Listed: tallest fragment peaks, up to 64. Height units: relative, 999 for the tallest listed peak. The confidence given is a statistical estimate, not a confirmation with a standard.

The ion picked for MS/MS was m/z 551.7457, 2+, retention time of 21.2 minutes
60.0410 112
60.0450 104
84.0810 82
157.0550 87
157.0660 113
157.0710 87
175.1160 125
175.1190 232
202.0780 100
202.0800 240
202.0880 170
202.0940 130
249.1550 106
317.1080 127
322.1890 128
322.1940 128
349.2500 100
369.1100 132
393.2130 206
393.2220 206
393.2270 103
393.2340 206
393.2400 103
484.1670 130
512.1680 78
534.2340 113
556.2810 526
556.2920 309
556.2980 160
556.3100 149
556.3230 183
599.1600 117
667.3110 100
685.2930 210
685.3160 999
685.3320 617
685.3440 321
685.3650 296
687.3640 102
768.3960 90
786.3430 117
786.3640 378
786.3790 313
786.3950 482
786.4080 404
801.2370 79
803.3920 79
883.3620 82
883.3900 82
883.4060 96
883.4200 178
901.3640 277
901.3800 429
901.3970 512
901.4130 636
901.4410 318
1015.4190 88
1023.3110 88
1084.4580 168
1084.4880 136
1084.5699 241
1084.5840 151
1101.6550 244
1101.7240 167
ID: SNDTEYAFR [99%]
Share of listed intensity explained: 23%
Measured neutral mass: 1101.477 Da
Residues whose order the peaks leave open: S1-N2
Annotated peaks:
- 901.4130: y7
- 685.3320: y5
- 786.3790: y6
- 556.2920: y4
- 202.0800: b2
- 175.1190: y1
- 393.2220: y3
- 322.1890: y2
- 317.1080: b3
- 60.0450: a1
- 667.3110: y5-H2O
- 883.3900: y7-H2O

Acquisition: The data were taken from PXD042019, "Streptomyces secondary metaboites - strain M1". Organism of origin: Streptomyces globisporus. The sample: strain: M1 (rhizosphere isolate); material: mycelium (intracellular proteins); time: 3 days; extract: tryptic/Lys-C peptides of TCA-precipitated protein. Enzyme used for proteolysis: trypsin. Data were collected on TripleTOF 5600.